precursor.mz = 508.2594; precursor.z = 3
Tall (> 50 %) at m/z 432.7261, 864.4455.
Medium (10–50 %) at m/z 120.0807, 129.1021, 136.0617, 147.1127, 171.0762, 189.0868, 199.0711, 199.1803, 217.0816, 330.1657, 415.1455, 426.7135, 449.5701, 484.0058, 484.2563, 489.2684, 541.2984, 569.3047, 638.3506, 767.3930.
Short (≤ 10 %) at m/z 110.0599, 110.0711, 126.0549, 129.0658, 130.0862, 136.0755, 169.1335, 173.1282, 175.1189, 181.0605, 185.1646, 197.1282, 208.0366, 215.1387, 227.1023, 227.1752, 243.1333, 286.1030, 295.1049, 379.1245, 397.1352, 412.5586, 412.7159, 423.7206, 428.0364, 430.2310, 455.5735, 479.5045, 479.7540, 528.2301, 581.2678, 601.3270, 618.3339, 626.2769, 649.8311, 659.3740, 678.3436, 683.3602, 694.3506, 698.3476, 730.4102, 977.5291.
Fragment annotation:
imm. F 120.08
y1-H2O 129.10
y1-NH3 130.09
y1 147.11
a2 189.09
b2-H2O 199.07
int(II-CO) 199.18
int(EI-CO) 215.14
b2 217.08
int(PE) 227.10
int(II) 227.18
int(EI) 243.13
b3-H2O 286.10
int(SEI) 330.17
b4-H2O 415.15
y7-H2O^2 423.72
y7^2 432.73
y8^2 489.27
b5-H2O 528.23
y10-H2O^2 601.33
y5 638.35
y6 767.39
y7 864.45
y8 977.53
Candidate: ESSEIIPEFKSEK (high, 99%)
Elemental formula: C67H107N15O25
Mass error: +0.1 ppm
Explained intensity: 56%
Backbone bonds with an ion: 6 of 12
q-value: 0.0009
Source protein: Putative 2C-like protein phosphatase (PA4673.14, C6JW52)
Position in protein: 340-352
Residues the ladder does not order: E1-S2, S3-I5, F9-E12

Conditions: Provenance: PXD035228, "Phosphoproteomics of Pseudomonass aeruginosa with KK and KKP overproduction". The sample derives from Pseudomonas aeruginosa PAO1. Sample conditions: strain: PAO1; genotype: overexpression of pfkA-pfkB-pfpC (KKP) from pHERD20T; treatment: L-arabinose induction; medium: LB with ampicillin. Proteolysis was carried out with trypsin. Instrument: Q Exactive HF, HCD.